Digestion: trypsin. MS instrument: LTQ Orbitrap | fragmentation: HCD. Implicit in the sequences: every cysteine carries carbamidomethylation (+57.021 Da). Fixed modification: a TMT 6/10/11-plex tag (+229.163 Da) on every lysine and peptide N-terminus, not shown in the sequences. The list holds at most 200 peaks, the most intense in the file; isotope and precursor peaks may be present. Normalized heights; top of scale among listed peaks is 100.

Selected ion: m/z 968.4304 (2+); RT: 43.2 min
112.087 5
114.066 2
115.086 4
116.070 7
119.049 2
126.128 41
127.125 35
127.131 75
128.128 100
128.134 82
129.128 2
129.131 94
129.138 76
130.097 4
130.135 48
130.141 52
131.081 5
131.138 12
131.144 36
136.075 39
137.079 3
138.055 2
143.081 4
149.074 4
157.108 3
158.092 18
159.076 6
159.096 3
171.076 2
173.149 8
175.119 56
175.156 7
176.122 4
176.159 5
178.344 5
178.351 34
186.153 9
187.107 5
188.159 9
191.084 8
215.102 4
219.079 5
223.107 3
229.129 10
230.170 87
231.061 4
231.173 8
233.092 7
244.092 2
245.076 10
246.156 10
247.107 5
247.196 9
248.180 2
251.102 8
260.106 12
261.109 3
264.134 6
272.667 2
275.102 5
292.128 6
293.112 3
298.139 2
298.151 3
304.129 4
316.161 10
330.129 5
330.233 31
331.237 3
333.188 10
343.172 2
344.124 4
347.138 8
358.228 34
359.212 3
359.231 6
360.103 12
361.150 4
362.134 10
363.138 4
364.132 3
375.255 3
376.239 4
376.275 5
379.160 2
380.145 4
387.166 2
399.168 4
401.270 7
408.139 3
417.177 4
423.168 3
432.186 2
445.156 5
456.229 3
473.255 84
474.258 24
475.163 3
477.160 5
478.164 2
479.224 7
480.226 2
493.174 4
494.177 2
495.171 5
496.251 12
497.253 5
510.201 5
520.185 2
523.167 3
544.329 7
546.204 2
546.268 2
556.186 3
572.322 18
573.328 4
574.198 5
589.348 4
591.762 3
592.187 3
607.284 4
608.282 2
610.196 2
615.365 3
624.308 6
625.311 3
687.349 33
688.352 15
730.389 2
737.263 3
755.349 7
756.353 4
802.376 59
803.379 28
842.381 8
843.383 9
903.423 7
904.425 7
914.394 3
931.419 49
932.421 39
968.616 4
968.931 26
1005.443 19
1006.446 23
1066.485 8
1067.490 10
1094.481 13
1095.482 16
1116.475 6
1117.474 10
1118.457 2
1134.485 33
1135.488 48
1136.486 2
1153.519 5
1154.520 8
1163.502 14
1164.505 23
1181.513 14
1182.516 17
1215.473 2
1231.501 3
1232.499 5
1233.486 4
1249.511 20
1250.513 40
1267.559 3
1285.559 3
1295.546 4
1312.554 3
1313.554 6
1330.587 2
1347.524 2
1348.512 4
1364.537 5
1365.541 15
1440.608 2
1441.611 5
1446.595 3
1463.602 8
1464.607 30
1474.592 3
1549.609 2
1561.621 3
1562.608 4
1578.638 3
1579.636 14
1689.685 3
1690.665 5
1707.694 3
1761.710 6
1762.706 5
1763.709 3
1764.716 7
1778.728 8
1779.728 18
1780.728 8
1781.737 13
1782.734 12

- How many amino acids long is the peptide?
  It contains 14 residues.

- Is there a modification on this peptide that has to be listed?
  No, there is none to report.

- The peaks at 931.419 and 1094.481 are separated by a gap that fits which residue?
  With a residue mass of 163.063, tyrosine (Y) matches the gap of 163.062.

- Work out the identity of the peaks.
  {"175.119": "y1", "246.156": "y2", "333.188": "y3", "496.251": "y4", "624.308": "y5", "755.349": "y6", "842.381": "y7", "1005.443": "y8", "1134.485": "y9", "1249.511": "y10", "1364.537": "y11", "1463.602": "y12", "1578.638": "y13", "358.228": "b1", "473.255": "b2", "572.322": "b3", "687.349": "b4", "802.376": "b5", "931.419": "b6", "1094.481": "b7", "1181.513": "b8", "1312.554": "b9", "1440.608": "b10", "157.108": "y1-H2O", "158.092": "y1-NH3", "229.129": "y2-NH3", "316.161": "y3-NH3", "479.224": "y4-NH3", "607.284": "y5-NH3", "1116.475": "y9-H2O", "1231.501": "y10-H2O", "1347.524": "y11-NH3", "456.229": "b2-NH3", "914.394": "b6-NH3", "1163.502": "b8-H2O", "330.233": "a1", "544.329": "a3", "903.423": "a6", "1066.485": "a7", "1153.519": "a8", "131.081": "int. SA-CO", "159.076": "int. SA", "187.107": "int. DV-CO", "191.084": "int. SM-CO", "215.102": "int. DV", "219.079": "int. SM", "223.107": "int. YS-CO", "231.061": "int. DD", "233.092": "int. YS-H2O", "245.076": "int. DE", "251.102": "int. YS", "260.106": "int. MQ", "264.134": "int. QY-CO", "275.102": "int. EY-H2O", "292.128": "int. QY", "293.112": "int. EY", "330.129": "int. DVD", "347.138": "int. SMQ", "360.103": "int. DDE", "361.150": "int. QYS-H2O", "362.134": "int. EYS-H2O", "379.160": "int. QYS", "380.145": "int. EYS", "408.139": "int. DEY", "423.168": "int. MQY", "445.156": "int. DVDD", "495.171": "int. DEYS", "510.201": "int. YSMQ", "523.167": "int. DDEY", "112.087": "imm. R-NH3", "136.075": "imm. Y", "230.170": "intact tag", "126.128": "reporter", "127.125": "reporter", "127.131": "reporter", "128.128": "reporter", "128.134": "reporter", "129.128": "reporter", "129.131": "reporter", "129.138": "reporter", "130.135": "reporter", "130.141": "reporter", "131.138": "reporter", "131.144": "reporter", "137.079": "imm. Y+i", "159.096": "y1-NH3+i", "176.122": "y1+i", "231.173": "intact tag+i", "261.109": "int. MQ+i", "331.237": "a1+i", "359.231": "b1+i", "363.138": "int. EYS-H2O+i", "474.258": "b2+i", "480.226": "y4-NH3+i", "497.253": "y4+i", "573.328": "b3+i", "608.282": "y5-NH3+i", "625.311": "y5+i", "688.352": "b4+i", "756.353": "y6+i", "803.379": "b5+i", "904.425": "a6+i", "932.421": "b6+i", "1006.446": "y8+i", "1067.490": "a7+i", "1095.482": "b7+i", "1182.516": "b8+i"}

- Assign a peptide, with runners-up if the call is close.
    QDVDDEYSMQYSAR, high, 99%

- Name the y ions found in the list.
  y1, y2, y3, y4, y5, y6, y7, y8, y9, y10, y11, y12 and y13.

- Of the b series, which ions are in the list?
  b1, b2, b3, b4, b5, b6, b7, b8, b9 and b10.

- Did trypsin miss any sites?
  None.